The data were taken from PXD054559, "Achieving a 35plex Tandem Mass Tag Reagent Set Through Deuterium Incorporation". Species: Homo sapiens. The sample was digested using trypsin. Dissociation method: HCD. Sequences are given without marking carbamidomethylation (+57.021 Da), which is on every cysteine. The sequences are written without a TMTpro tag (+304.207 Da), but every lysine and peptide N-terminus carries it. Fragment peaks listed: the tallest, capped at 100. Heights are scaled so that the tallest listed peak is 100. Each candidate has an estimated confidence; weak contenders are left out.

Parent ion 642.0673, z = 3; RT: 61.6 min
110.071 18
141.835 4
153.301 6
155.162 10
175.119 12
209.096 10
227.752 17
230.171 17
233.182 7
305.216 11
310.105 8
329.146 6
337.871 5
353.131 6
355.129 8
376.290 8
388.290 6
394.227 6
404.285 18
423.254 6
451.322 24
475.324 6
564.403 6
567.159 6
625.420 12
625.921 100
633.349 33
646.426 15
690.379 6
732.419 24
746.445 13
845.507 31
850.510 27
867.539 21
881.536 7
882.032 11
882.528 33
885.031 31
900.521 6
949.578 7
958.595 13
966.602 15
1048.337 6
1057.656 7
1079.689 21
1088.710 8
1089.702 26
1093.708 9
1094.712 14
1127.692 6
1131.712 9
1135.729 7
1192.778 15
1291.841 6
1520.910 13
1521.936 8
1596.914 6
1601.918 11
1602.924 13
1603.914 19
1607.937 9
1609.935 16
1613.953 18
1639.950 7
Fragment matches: 451.322 = y_1 | 867.539 = y_4 | 966.602 = y_5 | 1079.689 = y_6 | 1192.778 = y_7 | 1291.841 = y_8 | 646.426 = y_8^2 | 1520.910 = y_10 | 404.285 = b_1 | 633.349 = b_3 | 732.419 = b_4 | 845.507 = b_5 | 958.595 = b_6 | 1057.656 = b_7 | 850.510 = y_4-NH3 | 949.578 = y_5-NH3 | 376.290 = a_1 | 329.146 = internal NDV | 305.216 = cleaved tag
Sequence: VNDVLIVPYRK (confident)
Formula: C77[13C]14H152N18[15N]4O22
Calculated monoisotopic mass: 1923.1803 Da
Share of listed intensity explained: 35%
Source protein: Zinc finger protein 638 (ZNF638, Q14966)
Taxon: Homo sapiens